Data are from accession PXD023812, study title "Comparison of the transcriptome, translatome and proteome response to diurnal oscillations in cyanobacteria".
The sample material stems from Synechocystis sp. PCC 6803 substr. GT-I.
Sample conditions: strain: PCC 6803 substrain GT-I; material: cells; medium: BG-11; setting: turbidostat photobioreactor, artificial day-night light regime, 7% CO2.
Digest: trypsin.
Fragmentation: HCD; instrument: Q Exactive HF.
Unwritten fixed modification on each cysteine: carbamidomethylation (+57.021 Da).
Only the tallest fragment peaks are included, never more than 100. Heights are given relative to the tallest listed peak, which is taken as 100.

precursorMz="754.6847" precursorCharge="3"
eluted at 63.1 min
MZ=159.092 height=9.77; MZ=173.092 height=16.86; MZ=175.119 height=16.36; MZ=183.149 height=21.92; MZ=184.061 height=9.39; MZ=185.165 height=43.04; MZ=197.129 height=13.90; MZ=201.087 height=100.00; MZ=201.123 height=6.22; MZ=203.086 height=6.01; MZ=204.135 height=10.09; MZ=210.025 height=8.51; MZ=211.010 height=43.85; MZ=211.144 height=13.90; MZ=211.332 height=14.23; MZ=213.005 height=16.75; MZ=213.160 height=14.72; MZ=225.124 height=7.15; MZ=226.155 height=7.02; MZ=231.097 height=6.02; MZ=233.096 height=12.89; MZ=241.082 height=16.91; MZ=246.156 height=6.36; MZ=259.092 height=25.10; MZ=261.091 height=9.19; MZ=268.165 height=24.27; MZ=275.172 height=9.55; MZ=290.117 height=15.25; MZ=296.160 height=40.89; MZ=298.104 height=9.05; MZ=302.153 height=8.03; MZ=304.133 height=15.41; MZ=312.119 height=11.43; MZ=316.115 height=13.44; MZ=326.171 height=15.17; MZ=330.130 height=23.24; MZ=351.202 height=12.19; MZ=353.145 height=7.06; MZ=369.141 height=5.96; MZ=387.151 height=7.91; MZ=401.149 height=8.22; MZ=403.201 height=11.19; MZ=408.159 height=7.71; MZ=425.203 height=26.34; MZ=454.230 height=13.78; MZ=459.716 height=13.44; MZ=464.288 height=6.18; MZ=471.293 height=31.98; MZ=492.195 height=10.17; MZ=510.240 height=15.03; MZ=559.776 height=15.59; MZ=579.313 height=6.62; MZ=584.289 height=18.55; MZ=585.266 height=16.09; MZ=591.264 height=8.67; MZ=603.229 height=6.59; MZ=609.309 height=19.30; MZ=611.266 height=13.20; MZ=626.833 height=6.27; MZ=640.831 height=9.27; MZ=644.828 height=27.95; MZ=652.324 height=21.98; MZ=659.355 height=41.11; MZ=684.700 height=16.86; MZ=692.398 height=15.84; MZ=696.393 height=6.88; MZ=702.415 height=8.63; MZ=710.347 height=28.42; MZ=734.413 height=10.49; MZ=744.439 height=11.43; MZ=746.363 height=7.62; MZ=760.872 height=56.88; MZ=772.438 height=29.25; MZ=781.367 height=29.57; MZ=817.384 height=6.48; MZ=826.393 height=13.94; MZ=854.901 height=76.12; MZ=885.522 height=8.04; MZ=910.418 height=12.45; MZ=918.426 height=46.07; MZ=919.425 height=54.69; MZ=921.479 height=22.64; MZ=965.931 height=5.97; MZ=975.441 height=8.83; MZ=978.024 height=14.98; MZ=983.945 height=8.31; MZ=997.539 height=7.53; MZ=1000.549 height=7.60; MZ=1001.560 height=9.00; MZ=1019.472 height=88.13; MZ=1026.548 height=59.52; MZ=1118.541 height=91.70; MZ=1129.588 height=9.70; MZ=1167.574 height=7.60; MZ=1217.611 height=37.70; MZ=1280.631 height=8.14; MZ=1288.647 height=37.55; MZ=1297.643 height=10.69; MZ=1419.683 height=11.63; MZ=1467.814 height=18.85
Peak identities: 175.119 [y1+ +R]; 246.156 [y2+ +A]; 652.324 [y5+ +MQF]; 781.367 [y6+ +E]; 918.426 [y7+ +H]; 459.716 [y7++]; 1019.472 [y8+ +T]; 510.240 [y8++]; 1118.541 [y9+ +V]; 559.776 [y9++]; 1217.611 [y10+ +V]; 609.309 [y10++]; 1288.647 [y11+ +A]; 644.828 [y11++]; 1419.683 [y12+ +M]; 710.347 [y12++]; 760.872 [y13++ +T]; 826.393 [y14++ +M]; 854.901 [y15++ +G]; 919.425 [y16++ +E]; 983.945 [y17++ +E]; 225.124 [b2+ +(-17.03)-QL]; 296.160 [b3+ +A]; 425.203 [b4+ +E]; 611.266 [b6+ +EG]; 817.384 [y14-H2O++]; 910.418 [y16-H2O++]; 197.129 [a2+]; 268.165 [a3+]; 173.092 [internal-AE-CO]; 201.087 [internal-AE]; 201.123 [internal-VT]; 203.086 [internal-MA]; 231.097 [internal-EE-CO]; 233.096 [internal-MT]; 241.082 [internal-EE-H2O]; 259.092 [internal-EE]; 261.091 [internal-EM]; 290.117 [internal-GMT]; 298.104 [internal-EEG-H2O]; 302.153 [internal-MAV]; 304.133 [internal-TMA]; 312.119 [internal-AEE-H2O]; 316.115 [internal-EEG]; 330.130 [internal-AEE]; 387.151 [internal-AEEG]; 403.201 [internal-TMAV]
Potential peptides:
1. (-17.03)-QLAEEGMTMAVVTHEMQFAR (99%)
Monoisotopic mass: 2261.0279 Da
Precursor mass error: +1.9 ppm
Intensity explained: 61%
Backbone bonds with an ion: 16 of 19
Taxon: Synechocystis sp.
Neutral mass: 2261.032 Da